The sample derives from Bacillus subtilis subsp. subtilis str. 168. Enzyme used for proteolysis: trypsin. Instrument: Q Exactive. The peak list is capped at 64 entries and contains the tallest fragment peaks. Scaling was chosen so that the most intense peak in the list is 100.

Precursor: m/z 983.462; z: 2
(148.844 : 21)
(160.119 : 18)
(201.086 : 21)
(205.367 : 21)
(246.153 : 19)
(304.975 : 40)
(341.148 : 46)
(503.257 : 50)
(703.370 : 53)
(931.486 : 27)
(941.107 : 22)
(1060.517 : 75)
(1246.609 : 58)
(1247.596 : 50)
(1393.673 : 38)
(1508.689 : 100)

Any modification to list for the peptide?
No, nothing to report.

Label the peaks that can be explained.
246.153 -> y2 | 503.257 -> y4 | 703.370 -> y6 | 931.486 -> y8 | 1060.517 -> y9 | 1246.609 -> y10 | 1393.673 -> y11 | 1508.689 -> y12 | 201.086 -> b2 | 341.148 -> b4-H2O

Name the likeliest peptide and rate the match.
EATGVDFWEEVTVEQAR [0.99]

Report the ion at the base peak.
m/z 1508.689 = y12; the last 12 residues (DFWEEVTVEQAR), charge 1+.